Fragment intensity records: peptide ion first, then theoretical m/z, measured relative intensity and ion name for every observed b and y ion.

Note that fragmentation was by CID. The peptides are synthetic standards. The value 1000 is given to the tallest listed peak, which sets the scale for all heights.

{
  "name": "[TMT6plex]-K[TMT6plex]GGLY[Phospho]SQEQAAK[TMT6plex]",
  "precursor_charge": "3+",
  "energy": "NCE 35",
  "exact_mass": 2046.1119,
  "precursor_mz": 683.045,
  "peaks": {"294.218": [70, "b1 2+"], "322.728": [90, "b2 2+"], "323.708": [10, "y4 2+"], "351.239": [90, "b3 2+"], "376.276": [360, "y1"], "407.781": [140, "b4 2+"], "447.313": [530, "y2"], "452.258": [10, "y6 2+"], "518.350": [600, "y3"], "529.296": [170, "b5 2+"], "572.812": [130, "b6 2+"], "587.428": [130, "b1"], "617.289": [30, "y8 2+"], "636.841": [340, "b7 2+"], "644.450": [560, "b2"], "646.409": [520, "y4"], "673.831": [210, "y9 2+"], "701.471": [730, "b3"], "702.342": [120, "y10 2+"], "730.853": [10, "y11 2+"], "765.392": [1000, "b9 2+"], "775.451": [270, "y5"], "800.910": [610, "b10 2+"], "814.555": [50, "b4"], "836.429": [270, "b11 2+"], "903.510": [70, "y6"], "990.542": [100, "y7"], "1057.585": [40, "b5"], "1144.617": [30, "b6"], "1233.571": [30, "y8"], "1272.675": [30, "b7"], "1346.656": [20, "y9"], "1401.718": [30, "b8"], "1403.677": [20, "y10"], "1460.698": [30, "y11"]}
}

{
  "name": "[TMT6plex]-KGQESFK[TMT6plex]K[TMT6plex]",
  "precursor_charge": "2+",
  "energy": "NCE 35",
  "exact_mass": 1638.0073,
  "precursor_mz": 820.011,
  "peaks": {"336.698": [60, "b4 2+"], "358.265": [90, "b1"], "376.276": [810, "y1"], "415.287": [20, "b2"], "543.345": [70, "b3"], "612.871": [1000, "y6 2+"], "632.377": [190, "b7 2+"], "641.382": [310, "y7 2+"], "672.388": [20, "b4"], "733.534": [70, "y2"], "759.420": [90, "b5"], "967.634": [40, "y4"], "1096.677": [20, "y5"], "1224.735": [570, "y6"], "1263.746": [160, "b7"], "1281.757": [780, "y7"]}
}

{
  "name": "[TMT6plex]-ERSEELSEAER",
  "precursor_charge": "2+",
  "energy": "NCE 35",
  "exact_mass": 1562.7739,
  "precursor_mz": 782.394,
  "peaks": {"296.140": [80, "y5 2+"], "304.162": [130, "y2"], "352.682": [30, "y6 2+"], "359.213": [190, "b1"], "375.199": [580, "y3"], "417.204": [20, "y7 2+"], "430.719": [30, "b5 2+"], "487.261": [70, "b6 2+"], "504.241": [80, "y4"], "515.314": [100, "b2"], "525.241": [50, "y9 2+"], "530.777": [190, "b7 2+"], "591.273": [110, "y5"], "595.299": [30, "b8 2+"], "602.346": [110, "b3"], "603.291": [440, "y10 2+"], "630.817": [120, "b9 2+"], "695.338": [450, "b10 2+"], "704.357": [910, "y6"], "731.389": [330, "b4"], "833.400": [320, "y7"], "860.431": [500, "b5"], "962.443": [20, "y8"], "973.515": [50, "b6"], "1049.475": [330, "y9"], "1060.547": [60, "b7"], "1189.590": [550, "b8"], "1205.576": [40, "y10"], "1260.627": [190, "b9"], "1389.670": [1000, "b10"]}
}

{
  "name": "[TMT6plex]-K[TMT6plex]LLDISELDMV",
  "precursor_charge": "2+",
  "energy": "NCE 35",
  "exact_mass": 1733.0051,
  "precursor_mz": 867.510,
  "peaks": {"521.357": [40, "b5 2+"], "564.873": [40, "b6 2+"], "587.428": [20, "b1"], "629.395": [150, "b7 2+"], "685.937": [110, "b8 2+"], "700.512": [10, "b2"], "743.450": [1000, "b9 2+"], "806.396": [10, "y7"], "808.970": [340, "b10 2+"], "813.596": [30, "b3"], "928.623": [60, "b4"], "1041.707": [30, "b5"], "1128.739": [10, "b6"], "1257.782": [10, "b7"]}
}

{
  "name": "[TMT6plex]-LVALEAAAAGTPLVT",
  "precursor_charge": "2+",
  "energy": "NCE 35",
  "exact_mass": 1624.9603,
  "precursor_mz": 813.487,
  "peaks": {"429.271": [400, "y4"], "530.318": [86, "y5"], "587.340": [200, "y6"], "626.444": [29, "b4"], "658.377": [229, "y7"], "729.414": [86, "y8"], "755.486": [114, "b5"], "826.524": [57, "b6"], "897.561": [171, "b7"], "968.598": [457, "b8"], "1039.635": [771, "b9"], "1096.656": [171, "b10"], "1197.704": [1000, "b11"]}
}

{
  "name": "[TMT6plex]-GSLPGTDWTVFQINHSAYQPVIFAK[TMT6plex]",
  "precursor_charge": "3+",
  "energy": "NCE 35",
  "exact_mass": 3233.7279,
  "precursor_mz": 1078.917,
  "peaks": {"374.224": [60, "b2"], "376.276": [180, "y1"], "447.313": [100, "y2"], "452.297": [10, "y6 2+"], "487.308": [220, "b3"], "516.326": [10, "y7 2+"], "584.361": [20, "b4"], "594.381": [240, "y3"], "633.376": [10, "y9 2+"], "641.382": [50, "b5"], "676.892": [30, "y10 2+"], "707.465": [140, "y4"], "742.430": [50, "b6"], "745.422": [70, "y11 2+"], "802.443": [60, "y12 2+"], "806.534": [80, "y5"], "857.457": [370, "b7"], "858.985": [220, "y13 2+"], "903.586": [1000, "y6"], "923.015": [40, "y14 2+"], "941.986": [250, "b15 2+"], "985.502": [310, "b16 2+"], "996.549": [60, "y15 2+"], "1021.021": [240, "b17 2+"], "1031.645": [210, "y7"], "1043.536": [130, "b8"], "1046.083": [60, "y16 2+"], "1096.607": [20, "y17 2+"], "1102.552": [260, "b18 2+"], "1144.584": [140, "b9"], "1166.582": [700, "b19 2+"], "1189.647": [160, "y18 2+"], "1194.708": [310, "y8"], "1215.108": [20, "b20 2+"], "1243.652": [190, "b10"], "1247.160": [30, "y19 2+"], "1264.642": [130, "b21 2+"], "1265.745": [320, "y9"], "1297.684": [20, "y20 2+"], "1321.184": [40, "b22 2+"], "1326.195": [30, "y21 2+"], "1352.778": [280, "y10"], "1374.721": [170, "y22 2+"], "1390.720": [100, "b11"], "1394.719": [70, "b23 2+"], "1431.263": [130, "y23 2+"], "1474.779": [30, "y24 2+"], "1489.836": [80, "y11"], "1518.779": [80, "b12"], "1603.879": [80, "y12"], "1631.863": [100, "b13"], "1716.964": [20, "y13"], "1745.906": [80, "b14"]}
}

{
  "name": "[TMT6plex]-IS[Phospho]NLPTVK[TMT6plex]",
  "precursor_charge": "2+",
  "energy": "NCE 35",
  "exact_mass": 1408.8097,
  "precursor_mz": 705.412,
  "peaks": {"343.254": [100, "b1"], "376.276": [230, "y1"], "393.768": [20, "y5 2+"], "475.344": [80, "y2"], "510.253": [40, "b2"], "576.392": [40, "y3"], "624.296": [50, "b3"], "673.445": [1000, "y4"], "737.380": [310, "b4"], "786.529": [120, "y5"], "900.572": [240, "y6"], "1034.548": [30, "b7"], "1067.570": [40, "y7"]}
}

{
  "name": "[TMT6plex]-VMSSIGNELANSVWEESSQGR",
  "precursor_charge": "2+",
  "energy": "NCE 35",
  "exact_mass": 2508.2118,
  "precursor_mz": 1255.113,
  "peaks": {"360.199": [10, "y3"], "447.231": [80, "y4"], "460.279": [300, "b2"], "534.263": [400, "y5"], "547.311": [280, "b3"], "634.343": [510, "b4"], "663.306": [390, "y6"], "675.308": [10, "y12 2+"], "731.850": [10, "y13 2+"], "747.427": [440, "b5"], "792.348": [390, "y7"], "796.371": [30, "y14 2+"], "804.449": [240, "b6"], "853.392": [20, "y15 2+"], "918.492": [350, "b7"], "978.428": [1000, "y8"], "981.961": [70, "y18 2+"], "1047.534": [890, "b8"], "1077.496": [270, "y9"], "1160.618": [730, "b9"], "1164.528": [520, "y10"], "1231.655": [530, "b10"], "1278.571": [560, "y11"], "1345.698": [410, "b11"], "1349.608": [750, "y12"], "1432.730": [190, "b12"], "1462.692": [700, "y13"], "1531.799": [270, "b13"], "1591.735": [240, "y14"], "1705.778": [220, "y15"], "1717.878": [190, "b14"], "1762.799": [820, "y16"], "1846.921": [170, "b15"], "1875.883": [170, "y17"], "1962.915": [150, "y18"], "1975.963": [180, "b16"]}
}

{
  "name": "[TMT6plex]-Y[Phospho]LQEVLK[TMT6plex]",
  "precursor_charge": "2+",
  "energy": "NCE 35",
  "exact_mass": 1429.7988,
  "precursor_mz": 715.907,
  "peaks": {"359.239": [40, "y4 2+"], "376.276": [1000, "y1"], "473.200": [410, "b1"], "489.360": [820, "y2"], "586.284": [280, "b2"], "588.428": [690, "y3"], "843.385": [590, "b4"], "845.529": [290, "y5"], "942.453": [730, "b5"], "958.613": [440, "y6"], "1055.538": [760, "b6"]}
}

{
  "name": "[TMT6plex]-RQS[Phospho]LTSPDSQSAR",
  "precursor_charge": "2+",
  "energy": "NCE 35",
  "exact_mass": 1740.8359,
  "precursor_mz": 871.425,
  "peaks": {"333.188": [20, "y3"], "386.271": [70, "b1"], "461.247": [30, "y4"], "474.723": [10, "y9 2+"], "514.330": [50, "b2"], "531.265": [100, "y10 2+"], "548.279": [1000, "y5"], "597.789": [20, "b8 2+"], "663.306": [30, "y6"], "760.358": [320, "y7"], "784.369": [30, "b12 2+"], "794.412": [50, "b4"], "847.390": [190, "y8"], "948.438": [140, "y9"], "982.492": [20, "b6"], "1061.522": [110, "y10"], "1079.545": [20, "b7"], "1194.572": [520, "b8"], "1228.521": [30, "y11"], "1281.604": [10, "b9"], "1409.662": [20, "b10"], "1496.694": [10, "b11"], "1567.731": [40, "b12"]}
}

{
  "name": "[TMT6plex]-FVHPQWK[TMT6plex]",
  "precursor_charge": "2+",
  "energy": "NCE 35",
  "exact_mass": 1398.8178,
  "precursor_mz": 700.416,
  "peaks": {"376.276": [100, "y1"], "377.239": [230, "b1"], "394.237": [20, "y4 2+"], "462.766": [20, "y5 2+"], "476.307": [340, "b2"], "512.782": [20, "b6 2+"], "562.355": [180, "y2"], "613.366": [580, "b3"], "690.414": [60, "y3"], "787.466": [1000, "y4"], "838.477": [60, "b5"], "924.525": [160, "y5"], "1023.594": [110, "y6"], "1024.557": [80, "b6"]}
}

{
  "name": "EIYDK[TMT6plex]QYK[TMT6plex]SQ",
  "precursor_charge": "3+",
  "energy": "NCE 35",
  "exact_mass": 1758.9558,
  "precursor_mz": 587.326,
  "peaks": {"234.108": [169, "y2"], "243.134": [84, "b2"], "296.187": [36, "y3 2+"], "377.718": [145, "y4 2+"], "406.197": [48, "b3"], "439.745": [120, "b5 2+"], "441.748": [229, "y5 2+"], "503.774": [470, "b6 2+"], "521.224": [217, "b4"], "591.366": [217, "y3"], "620.377": [229, "y6 2+"], "677.890": [398, "y7 2+"], "754.430": [1000, "y4"], "759.422": [675, "y8 2+"], "763.935": [831, "b8 2+"], "807.451": [398, "b9 2+"], "815.964": [60, "y9 2+"], "878.482": [72, "b5"], "882.488": [169, "y5"], "1006.541": [36, "b6"]}
}

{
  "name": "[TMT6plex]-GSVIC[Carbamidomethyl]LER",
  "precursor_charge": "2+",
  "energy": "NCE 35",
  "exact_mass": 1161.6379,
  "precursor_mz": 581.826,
  "peaks": {"175.119": [180, "y1"], "287.192": [120, "b1"], "304.162": [40, "y2"], "345.684": [50, "y5 2+"], "374.224": [180, "b2"], "417.246": [90, "y3"], "473.292": [600, "b3"], "577.276": [20, "y4"], "586.376": [290, "b4"], "690.360": [160, "y5"], "746.407": [630, "b5"], "789.429": [140, "y6"], "859.491": [370, "b6"], "876.461": [130, "y7"], "988.534": [1000, "b7"]}
}